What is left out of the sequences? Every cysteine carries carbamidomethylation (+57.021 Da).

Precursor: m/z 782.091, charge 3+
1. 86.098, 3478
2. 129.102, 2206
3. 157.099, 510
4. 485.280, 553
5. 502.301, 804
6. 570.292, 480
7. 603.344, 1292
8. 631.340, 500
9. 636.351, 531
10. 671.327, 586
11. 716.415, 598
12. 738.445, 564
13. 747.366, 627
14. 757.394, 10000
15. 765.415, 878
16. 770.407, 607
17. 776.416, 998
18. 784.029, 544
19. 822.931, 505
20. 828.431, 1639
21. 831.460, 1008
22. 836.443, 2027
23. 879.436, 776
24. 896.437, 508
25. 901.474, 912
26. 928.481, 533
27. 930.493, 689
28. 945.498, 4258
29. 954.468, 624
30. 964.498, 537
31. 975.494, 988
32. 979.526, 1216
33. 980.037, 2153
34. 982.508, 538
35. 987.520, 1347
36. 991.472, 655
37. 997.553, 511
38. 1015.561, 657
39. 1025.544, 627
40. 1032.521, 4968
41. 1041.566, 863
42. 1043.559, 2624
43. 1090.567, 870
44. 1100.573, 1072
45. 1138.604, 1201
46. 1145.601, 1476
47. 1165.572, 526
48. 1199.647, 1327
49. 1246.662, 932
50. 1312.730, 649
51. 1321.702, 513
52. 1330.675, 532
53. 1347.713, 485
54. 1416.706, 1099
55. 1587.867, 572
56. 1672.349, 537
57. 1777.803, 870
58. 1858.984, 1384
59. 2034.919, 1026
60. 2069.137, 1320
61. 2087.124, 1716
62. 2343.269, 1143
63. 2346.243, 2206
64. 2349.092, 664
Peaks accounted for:
| m/z | ion |
|---|---|
| 757.39 | y7+ |
| 1032.52 | y10+ |
| 86.10 | Imm-L/I |
| 828.43 | y8+ |
| 1145.60 | y11+ |
| 1199.65 | b11+ |
| 776.42 | precursor-NH3+++ |
| 975.49 | y9+ |
| 901.47 | b8+ |
| 1312.73 | b12+ |
| 1587.87 | b15+ |
| 1330.68 | y13+ |
| 997.55 | b9-NH3+ |
First choice: ATRLPAQYLANLGFAPTGAQQR
Match probability: 90%
Not ruled out: none
Modified residues: none | Elemental formula: C104H166N32O30 | Explained intensity: 35% | Backbone bonds with an ion: 7 of 21 | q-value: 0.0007
Apparently also in the isolation window: SGLGAVQNRLTTTVDNLTNIQK/3 at m/z 781.76, with y5+ 603.34, y8+ 945.50, y11+ 1246.66, y12+ 1347.71, y16+ 1858.98

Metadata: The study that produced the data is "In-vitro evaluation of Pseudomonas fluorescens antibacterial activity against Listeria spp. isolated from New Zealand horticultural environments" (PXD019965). Taxonomy: Pseudomonas fluorescens. Recorded for this sample: material: cells; medium: BHI broth; time: 24 h growth; extract: whole-cell lysate, tryptic digest. Digested with trypsin. The experiment used TripleTOF 6600 as its mass spectrometer.